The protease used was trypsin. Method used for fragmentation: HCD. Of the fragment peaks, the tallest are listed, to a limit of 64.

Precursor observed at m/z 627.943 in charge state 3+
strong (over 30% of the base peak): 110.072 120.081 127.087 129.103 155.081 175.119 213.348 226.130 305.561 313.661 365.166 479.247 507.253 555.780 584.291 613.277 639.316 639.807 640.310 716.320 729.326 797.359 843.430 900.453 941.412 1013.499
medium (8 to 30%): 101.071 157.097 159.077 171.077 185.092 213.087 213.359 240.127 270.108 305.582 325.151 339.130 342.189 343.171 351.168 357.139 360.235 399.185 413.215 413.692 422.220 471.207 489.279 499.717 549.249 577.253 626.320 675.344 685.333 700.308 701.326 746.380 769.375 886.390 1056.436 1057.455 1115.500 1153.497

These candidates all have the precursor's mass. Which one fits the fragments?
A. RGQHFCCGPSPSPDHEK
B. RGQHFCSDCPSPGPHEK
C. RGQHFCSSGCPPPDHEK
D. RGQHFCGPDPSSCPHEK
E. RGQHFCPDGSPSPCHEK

Answer: E, RGQHFCPDGSPSPCHEK. A count of matched b and y ions gives 10 for A, 10 for B, 10 for C, 13 for D and 19 for E.

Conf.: 99%
Identified fragments: {"479.247": "b4", "120.081": "imm(F)", "797.359": "y7", "365.166": "b6^2", "613.277": "y5", "129.103": "y1-H2O", "729.326": "b6", "941.412": "b8", "110.072": "imm(H)", "313.661": "b5^2", "240.127": "b4^2", "471.207": "b8^2", "701.326": "a6", "700.308": "y6", "399.185": "y7^2", "499.717": "b9^2", "577.253": "y11^2", "1153.497": "y11", "185.092": "int(SP)", "213.087": "int(PD)", "157.097": "int(SP-CO)", "626.320": "b5", "342.189": "b3", "413.692": "b7^2", "1057.455": "y10 isotope", "357.139": "int(PDGS)", "270.108": "int(PDG)", "413.215": "y3", "1056.436": "y10", "101.071": "imm(Q)"}